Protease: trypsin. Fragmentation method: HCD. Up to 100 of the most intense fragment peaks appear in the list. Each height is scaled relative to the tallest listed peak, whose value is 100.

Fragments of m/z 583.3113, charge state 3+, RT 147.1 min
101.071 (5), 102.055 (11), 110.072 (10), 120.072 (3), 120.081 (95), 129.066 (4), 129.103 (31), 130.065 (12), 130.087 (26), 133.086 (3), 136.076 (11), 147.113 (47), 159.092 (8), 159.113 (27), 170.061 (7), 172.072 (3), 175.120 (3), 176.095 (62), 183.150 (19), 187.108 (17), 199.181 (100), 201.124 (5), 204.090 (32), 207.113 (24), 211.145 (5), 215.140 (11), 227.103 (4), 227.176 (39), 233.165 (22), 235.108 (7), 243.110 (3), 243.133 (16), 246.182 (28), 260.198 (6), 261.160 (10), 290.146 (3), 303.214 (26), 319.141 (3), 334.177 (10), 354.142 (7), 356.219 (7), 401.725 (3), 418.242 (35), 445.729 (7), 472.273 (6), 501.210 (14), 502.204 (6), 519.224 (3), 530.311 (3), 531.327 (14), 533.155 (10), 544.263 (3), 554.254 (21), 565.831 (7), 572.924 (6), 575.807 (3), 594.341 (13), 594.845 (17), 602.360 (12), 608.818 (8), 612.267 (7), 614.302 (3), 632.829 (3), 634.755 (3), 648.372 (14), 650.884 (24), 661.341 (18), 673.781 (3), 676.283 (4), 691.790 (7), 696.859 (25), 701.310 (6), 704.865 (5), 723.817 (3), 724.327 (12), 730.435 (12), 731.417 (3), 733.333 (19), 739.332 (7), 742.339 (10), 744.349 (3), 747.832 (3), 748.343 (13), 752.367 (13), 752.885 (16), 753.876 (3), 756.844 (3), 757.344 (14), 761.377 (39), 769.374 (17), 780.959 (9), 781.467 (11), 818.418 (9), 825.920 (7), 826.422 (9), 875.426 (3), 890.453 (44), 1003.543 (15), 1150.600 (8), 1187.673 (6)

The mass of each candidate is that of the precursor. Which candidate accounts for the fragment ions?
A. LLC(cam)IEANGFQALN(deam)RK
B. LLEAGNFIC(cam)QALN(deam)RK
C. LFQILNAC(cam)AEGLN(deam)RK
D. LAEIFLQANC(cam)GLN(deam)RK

Result: B, LLEAGNFIC(cam)QALN(deam)RK.

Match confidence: high
Identified fragments:
* 199.181 = a2+
* 120.081 = immonium F
* 147.113 = y1+
* 890.453 = y7+
* 761.377 = y13++
* 227.176 = b2+
* 418.242 = y3+
* 129.103 = y1-H2O+
* 130.087 = y1-NH3+
* 303.214 = y2+
* 696.859 = y12++
* 233.165 = int FI-CO
* 661.341 = y11++
* 243.133 = int LE
* 1003.543 = y8+
* 531.327 = y4+
* 752.367 = y13-H2O++
* 602.360 = y5+
* 215.140 = int LE-CO
* 102.055 = immonium E
* 261.160 = int FI
* 1150.600 = y9+
* 445.729 = y7++
* 356.219 = b3+
* 101.071 = immonium Q
* 129.066 = int AG
* 172.072 = int GN
* 319.141 = int GNF
* 575.807 = y9++
* 632.829 = y10++
* 243.110 = int AGN